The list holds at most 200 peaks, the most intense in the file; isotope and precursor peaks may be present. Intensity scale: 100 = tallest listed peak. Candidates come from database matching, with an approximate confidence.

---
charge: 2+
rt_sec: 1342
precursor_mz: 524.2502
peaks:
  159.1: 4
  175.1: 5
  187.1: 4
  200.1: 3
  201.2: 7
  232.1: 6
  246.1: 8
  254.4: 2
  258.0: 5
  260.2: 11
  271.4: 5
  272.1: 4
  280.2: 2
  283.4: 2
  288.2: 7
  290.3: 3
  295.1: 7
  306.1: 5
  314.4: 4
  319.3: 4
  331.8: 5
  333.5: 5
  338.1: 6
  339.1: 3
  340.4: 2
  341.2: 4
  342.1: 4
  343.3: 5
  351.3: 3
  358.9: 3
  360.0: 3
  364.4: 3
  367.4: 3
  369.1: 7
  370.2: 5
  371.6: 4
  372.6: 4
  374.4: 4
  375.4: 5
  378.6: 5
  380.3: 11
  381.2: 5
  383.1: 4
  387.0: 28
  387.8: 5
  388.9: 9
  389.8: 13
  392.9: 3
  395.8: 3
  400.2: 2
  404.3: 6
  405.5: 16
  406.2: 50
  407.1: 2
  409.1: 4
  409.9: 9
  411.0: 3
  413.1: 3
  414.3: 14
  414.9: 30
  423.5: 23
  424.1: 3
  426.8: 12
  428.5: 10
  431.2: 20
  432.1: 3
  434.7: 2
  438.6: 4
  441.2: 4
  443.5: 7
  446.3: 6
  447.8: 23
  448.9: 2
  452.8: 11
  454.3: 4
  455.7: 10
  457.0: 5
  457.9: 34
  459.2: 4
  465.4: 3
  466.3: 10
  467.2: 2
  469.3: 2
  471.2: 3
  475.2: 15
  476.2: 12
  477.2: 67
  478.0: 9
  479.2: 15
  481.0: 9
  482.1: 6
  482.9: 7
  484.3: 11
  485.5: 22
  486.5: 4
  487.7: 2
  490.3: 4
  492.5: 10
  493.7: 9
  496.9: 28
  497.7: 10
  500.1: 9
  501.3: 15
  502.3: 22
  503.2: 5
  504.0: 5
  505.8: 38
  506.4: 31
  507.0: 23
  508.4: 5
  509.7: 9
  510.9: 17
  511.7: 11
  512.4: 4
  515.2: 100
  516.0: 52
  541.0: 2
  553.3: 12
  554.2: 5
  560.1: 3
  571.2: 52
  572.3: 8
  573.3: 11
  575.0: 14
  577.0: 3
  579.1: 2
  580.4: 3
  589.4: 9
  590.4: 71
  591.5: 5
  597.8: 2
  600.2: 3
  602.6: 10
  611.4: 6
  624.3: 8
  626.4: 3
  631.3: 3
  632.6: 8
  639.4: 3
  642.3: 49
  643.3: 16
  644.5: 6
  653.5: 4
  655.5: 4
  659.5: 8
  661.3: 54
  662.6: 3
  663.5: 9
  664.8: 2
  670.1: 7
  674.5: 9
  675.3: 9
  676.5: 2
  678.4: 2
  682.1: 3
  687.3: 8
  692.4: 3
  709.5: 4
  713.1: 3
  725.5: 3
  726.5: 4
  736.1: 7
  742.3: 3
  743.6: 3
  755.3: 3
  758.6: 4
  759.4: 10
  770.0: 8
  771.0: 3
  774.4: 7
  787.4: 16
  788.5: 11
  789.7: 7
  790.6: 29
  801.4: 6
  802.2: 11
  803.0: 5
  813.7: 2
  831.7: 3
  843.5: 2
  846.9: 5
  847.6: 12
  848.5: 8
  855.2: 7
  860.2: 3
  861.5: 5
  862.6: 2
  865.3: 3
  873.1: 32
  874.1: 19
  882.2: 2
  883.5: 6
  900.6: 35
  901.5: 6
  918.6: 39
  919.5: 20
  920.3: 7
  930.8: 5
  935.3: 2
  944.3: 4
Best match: DAAEALAC(+57.02)AR
Confidence in the match: near certain, 99%
Formula: C41H70N14O16S
Calculated monoisotopic mass: 1046.4815 Da
Precursor error: +4.2 ppm
Protein's organism: Trypanosoma brucei
Observed mass: 1046.486 Da
Assigned peaks:
- y1, 175.1
- y2, 246.1
- y3, 406.2
- y4, 477.2
- y5, 590.4
- y6, 661.3
- y7, 790.6
- b2, 187.1
- b3, 258.0
- b4, 387.0
- b6, 571.2
- b7, 642.3
- b8, 802.2
- b9, 873.1
- b4-H2O, 369.1
- b6-H2O, 553.3
- b7-H2O, 624.3
- b5 or y9-H2O 2+, 457.9
- precursor-H2O 2+, 515.2
- y3 isotope, 407.1
- y4 isotope, 478.0
- b6-H2O isotope, 554.2
- b6 isotope, 572.3
- y5 isotope, 591.5
- b7 isotope, 643.3
- b8 isotope, 803.0
- b9 isotope, 874.1

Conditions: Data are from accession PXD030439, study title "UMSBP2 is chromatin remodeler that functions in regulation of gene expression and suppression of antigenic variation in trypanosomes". The sample originates from Trypanosoma brucei. Sample details: material: cell lysate; treatment: affinity pull-down with TbUMSBP2 bait; extract: high-salt eluate, SDS-PAGE gel band, tryptic digest. The proteins had been digested by trypsin. For these measurements the instrument was LTQ Orbitrap and fragmentation was done by CID. Fragments were measured at unit resolution, so match them within 0.5 m/z.